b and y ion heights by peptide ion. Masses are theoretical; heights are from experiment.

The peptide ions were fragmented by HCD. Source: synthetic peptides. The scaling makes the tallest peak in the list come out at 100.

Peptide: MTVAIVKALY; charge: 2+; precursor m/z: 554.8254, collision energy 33
182.081 65 y_1
233.095 100 b_2
295.165 18 y_2
332.164 28 b_3
353.729 4 y_6(2+)
366.202 4 y_3
403.201 40 b_4
407.746 2 b_8(2+)
494.297 88 y_4
516.285 16 b_5
593.366 84 y_5
615.353 6 b_6
706.450 54 y_6
777.487 86 y_7
814.486 34 b_8
876.555 30 y_8
927.570 11 b_9
977.603 12 y_9

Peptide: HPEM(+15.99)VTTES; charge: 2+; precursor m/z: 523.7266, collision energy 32
106.050 54 y_1
235.092 19 y_2
235.119 66 b_2
256.102 32 b_4(2+)
336.140 12 y_3
356.160 51 b_6(2+)
364.162 10 b_3
511.197 100 b_4
610.265 94 b_5
711.313 50 b_6
812.361 50 b_7
941.403 23 b_8

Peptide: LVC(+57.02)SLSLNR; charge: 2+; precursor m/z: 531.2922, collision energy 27
175.119 5 y_1
213.160 21 b_2
289.162 2 y_2
373.190 8 b_3
402.246 4 y_3
425.216 38 y_7(2+)
474.750 6 y_8(2+)
489.278 23 y_4
602.362 14 y_5
689.394 33 y_6
849.425 100 y_7
948.493 5 y_8

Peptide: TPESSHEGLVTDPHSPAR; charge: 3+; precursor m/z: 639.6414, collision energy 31
175.119 4 y_1
199.108 10 b_2
284.154 15 y_5(2+)
328.150 4 b_3
332.680 100 y_6(2+)
343.209 17 y_3
390.193 3 y_7(2+)
413.172 5 b_8(2+)
415.182 1 b_4
430.241 32 y_4
440.717 5 y_8(2+)
469.714 8 b_9(2+)
490.251 4 y_9(2+)
502.214 1 b_5
519.249 3 b_10(2+)
567.300 12 y_5
569.772 1 b_11(2+)
575.304 4 y_11(2+)
627.286 4 b_12(2+)
639.826 6 y_12(2+)
664.353 60 y_6
708.355 8 y_13(2+)
744.342 1 b_14(2+)
751.871 4 y_14(2+)
768.316 6 b_7
779.379 7 y_7
787.858 1 b_15(2+)
795.387 9 y_15(2+)
825.337 4 b_8
859.908 8 y_16(2+)
880.427 14 y_8
908.435 4 y_17(2+)
938.421 12 b_9
979.496 8 y_9
1037.490 9 b_10
1138.537 2 b_11
1149.601 4 y_11
1253.564 29 b_12
1278.644 3 y_12

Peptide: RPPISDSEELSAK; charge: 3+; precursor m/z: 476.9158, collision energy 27
147.113 62 y_1
176.111 51 b_3(2+)
218.150 19 y_2
254.161 73 b_2
305.182 40 y_3
333.682 7 b_6(2+)
351.214 13 b_3
377.198 9 b_7(2+)
382.195 7 y_7(2+)
418.266 38 y_4
464.298 100 b_4
483.225 13 y_9(2+)
506.241 10 b_9(2+)
547.309 99 y_5
551.330 26 b_5
588.293 15 y_11(2+)
641.817 17 b_12(2+)
666.357 80 b_6
676.351 57 y_6
763.383 63 y_7
878.410 28 y_8
882.432 21 b_8
965.442 45 y_9
1011.474 15 b_9

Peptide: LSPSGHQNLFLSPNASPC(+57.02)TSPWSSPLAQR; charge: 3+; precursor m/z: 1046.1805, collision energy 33
175.119 14 y_1
201.123 6 b_2
298.176 2 b_3
303.178 10 y_2
374.215 11 y_3
411.199 3 b_8(2+)
467.741 1 b_9(2+)
487.299 3 y_4
521.277 11 y_9(2+)
541.275 6 b_10(2+)
564.793 2 y_10(2+)
579.289 8 b_6
584.352 43 y_5
597.817 1 b_11(2+)
641.333 2 b_12(2+)
671.383 27 y_6
689.859 2 b_13(2+)
707.347 13 b_7
743.859 23 y_13(2+)
746.881 1 b_14(2+)
758.416 35 y_7
782.399 3 b_15(2+)
787.375 3 y_14(2+)
821.390 16 b_8
928.441 6 y_17(2+)
934.474 23 b_9
944.495 14 y_8
954.457 1 b_18(2+)
1041.548 100 y_9
1081.542 31 b_10
1128.580 30 y_10
1194.627 23 b_11
1229.627 22 y_11
1281.659 21 b_12
1389.658 9 y_12
1468.709 3 y_27(2+)
1486.711 67 y_13
1492.754 2 b_14
1563.791 3 b_15
1573.743 11 y_14
1644.780 2 y_15
1650.823 4 b_16
1855.876 2 y_17

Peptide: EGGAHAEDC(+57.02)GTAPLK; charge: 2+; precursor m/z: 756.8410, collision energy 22
147.113 17 y_1
244.093 4 b_3
260.197 5 y_2
357.250 100 y_3
428.287 20 y_4
452.189 60 b_5
523.226 37 b_6
578.720 6 b_12(2+)
586.356 6 y_6
599.780 89 y_11(2+)
635.298 10 y_12(2+)
652.269 24 b_7
663.809 48 y_13(2+)
683.788 9 b_14(2+)
692.320 75 y_14(2+)
746.387 77 y_7
767.295 77 b_8
861.413 25 y_8
990.456 43 y_9
1061.493 68 y_10
1085.395 6 b_11
1156.432 81 b_12
1198.552 15 y_11
1366.569 20 b_14

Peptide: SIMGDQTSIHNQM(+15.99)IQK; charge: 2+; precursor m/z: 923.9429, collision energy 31
147.113 21 y_1
201.123 82 b_2
275.171 46 y_2
388.255 20 y_3
535.291 15 y_4
663.349 17 y_5
758.365 22 y_13(2+)
777.392 56 y_6
823.885 79 y_14(2+)
914.451 100 y_7
1027.535 15 y_8
1114.567 52 y_9
1215.615 20 y_10

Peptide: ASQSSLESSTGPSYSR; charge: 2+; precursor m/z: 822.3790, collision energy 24
262.151 15 y_2
425.214 10 y_3
461.199 11 b_5
609.299 22 y_5
666.321 51 y_6
703.326 16 b_7
743.344 11 y_14(2+)
767.368 37 y_7
854.400 46 y_8
941.432 100 y_9
1070.475 83 y_10
1183.559 37 y_11
1270.591 39 y_12
1357.623 38 y_13